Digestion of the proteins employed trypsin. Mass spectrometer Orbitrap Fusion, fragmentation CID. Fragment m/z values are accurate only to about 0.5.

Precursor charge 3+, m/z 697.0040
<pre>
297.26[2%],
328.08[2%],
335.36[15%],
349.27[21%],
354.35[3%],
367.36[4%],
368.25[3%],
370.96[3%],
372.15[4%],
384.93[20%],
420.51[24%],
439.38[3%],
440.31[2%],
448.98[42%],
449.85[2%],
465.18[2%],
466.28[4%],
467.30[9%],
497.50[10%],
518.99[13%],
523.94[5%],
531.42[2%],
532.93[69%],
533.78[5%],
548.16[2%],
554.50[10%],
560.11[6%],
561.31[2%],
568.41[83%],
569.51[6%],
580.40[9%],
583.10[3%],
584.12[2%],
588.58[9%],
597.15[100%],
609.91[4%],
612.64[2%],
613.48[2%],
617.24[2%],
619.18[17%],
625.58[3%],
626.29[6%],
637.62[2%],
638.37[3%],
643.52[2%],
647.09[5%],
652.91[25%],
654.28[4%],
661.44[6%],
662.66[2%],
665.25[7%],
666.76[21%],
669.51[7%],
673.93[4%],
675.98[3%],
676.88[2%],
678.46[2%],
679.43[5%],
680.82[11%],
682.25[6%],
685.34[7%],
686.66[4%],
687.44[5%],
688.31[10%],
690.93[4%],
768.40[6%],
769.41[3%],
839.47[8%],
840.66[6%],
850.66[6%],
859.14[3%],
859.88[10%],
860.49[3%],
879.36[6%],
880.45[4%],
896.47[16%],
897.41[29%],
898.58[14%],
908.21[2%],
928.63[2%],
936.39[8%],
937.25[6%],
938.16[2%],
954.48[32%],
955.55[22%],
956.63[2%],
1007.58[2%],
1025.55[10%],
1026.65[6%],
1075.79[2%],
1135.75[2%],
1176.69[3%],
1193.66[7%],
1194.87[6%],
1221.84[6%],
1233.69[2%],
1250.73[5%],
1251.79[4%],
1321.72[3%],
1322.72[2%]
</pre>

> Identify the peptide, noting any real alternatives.
(+229.16)-LC(+57.02)GHAAGPAAGPTPTEHTD
Confidence: near certain, 99%
Close rivals: -

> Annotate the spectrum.
349.27 = b4^2; 372.15 = y3; 384.93 = b5^2; 420.51 = b6^2; 448.98 = b7^2; 497.50 = b8^2; 532.93 = b9^2; 568.41 = b10^2; 597.15 = b11^2 or y12^2; 619.18 = b17^3; 661.44 = y14^2; 679.43 = b4-18; 768.40 = b5; 769.41 = b5 13C; 839.47 = b6; 859.88 = b16^2; 896.47 = b7; 897.41 = y8; 898.58 = y8 13C; 954.48 = y9; 955.55 = y9 13C; 1025.55 = y10; 1026.65 = y10 13C; 1193.66 = y12; 1250.73 = y13; 1251.79 = y13 13C; 1321.72 = y14; 1322.72 = y14 13C

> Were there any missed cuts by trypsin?
Zero.